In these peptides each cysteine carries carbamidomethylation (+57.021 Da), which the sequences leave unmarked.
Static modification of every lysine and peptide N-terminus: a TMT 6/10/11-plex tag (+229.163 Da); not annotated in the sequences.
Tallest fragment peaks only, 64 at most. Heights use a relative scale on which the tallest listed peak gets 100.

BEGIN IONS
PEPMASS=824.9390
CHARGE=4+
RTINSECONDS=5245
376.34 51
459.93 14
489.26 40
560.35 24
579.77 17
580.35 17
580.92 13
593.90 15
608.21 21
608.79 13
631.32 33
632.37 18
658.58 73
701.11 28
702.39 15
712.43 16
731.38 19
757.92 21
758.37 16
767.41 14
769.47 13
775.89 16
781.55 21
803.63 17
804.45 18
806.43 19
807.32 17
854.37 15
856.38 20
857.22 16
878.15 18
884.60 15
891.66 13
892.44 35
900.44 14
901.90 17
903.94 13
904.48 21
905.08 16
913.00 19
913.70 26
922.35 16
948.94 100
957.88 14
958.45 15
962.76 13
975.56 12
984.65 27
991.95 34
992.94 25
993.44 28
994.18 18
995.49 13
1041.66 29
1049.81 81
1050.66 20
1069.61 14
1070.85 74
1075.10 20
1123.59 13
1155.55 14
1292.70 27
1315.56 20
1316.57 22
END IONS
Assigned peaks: 1315.56: y12, 658.58: y12++, 892.44: y17++, 948.94: y18++ +L, 1041.66: y20++ +DA, 1155.55: y23++ +GLG, 804.45: b6, 806.43: b15++, 856.38: b16++ +V, 991.95: b19++ +SAL
Shortlist: {"TVTAAMLAGLGDALPVSALPPDGTWPMGTTR": "60%"}
Measured neutral mass: 3295.727 Da

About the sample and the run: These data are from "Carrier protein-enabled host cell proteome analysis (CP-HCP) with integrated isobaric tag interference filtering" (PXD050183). organism=Escherichia coli. Experimental condition: strain: DH5-alpha; material: cell lysate digest; medium: LB broth. The peptides result from digestion with trypsin. The peptide ions were fragmented by CID; the mass spectrometer was Orbitrap Fusion. Expect fragment mass errors of up to 0.5 m/z.